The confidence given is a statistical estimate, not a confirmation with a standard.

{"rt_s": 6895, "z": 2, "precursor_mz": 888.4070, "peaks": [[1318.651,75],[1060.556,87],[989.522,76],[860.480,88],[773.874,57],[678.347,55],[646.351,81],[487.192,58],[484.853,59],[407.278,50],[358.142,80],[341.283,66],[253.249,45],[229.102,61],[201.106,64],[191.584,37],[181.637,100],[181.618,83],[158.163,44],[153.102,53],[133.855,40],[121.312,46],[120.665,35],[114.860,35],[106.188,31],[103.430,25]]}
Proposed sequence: NDPMEEAETIANASGVK - good
Molecular formula: C72H118N20O30S
Theoretical neutral mass: 1774.8043 Da
Precursor error: -2.8 ppm
Bonds covered: 6 of 16
Precursor neutral mass: 1774.799 Da
Cleavage: one end was not made by the enzyme
Fragment annotation:
m/z 860.480: y9
m/z 1060.556: y11
m/z 646.351: y7
m/z 358.142: internal-PME
m/z 989.522: y10
m/z 1318.651: y13
m/z 773.874: y15++

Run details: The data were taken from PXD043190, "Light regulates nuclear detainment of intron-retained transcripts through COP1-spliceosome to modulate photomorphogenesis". Source species: Arabidopsis thaliana. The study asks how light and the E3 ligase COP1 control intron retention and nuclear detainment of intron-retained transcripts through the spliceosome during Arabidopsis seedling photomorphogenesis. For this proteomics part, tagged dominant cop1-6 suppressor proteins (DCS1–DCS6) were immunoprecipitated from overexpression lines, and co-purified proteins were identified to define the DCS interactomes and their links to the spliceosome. The sample: genotype: DCS2 overexpression (YFP tag); treatment: immunoprecipitation bait DCS2 (YFP tag). Proteolysis was carried out with trypsin. The mass spectrometer used was Orbitrap Fusion, with HCD as the fragmentation method.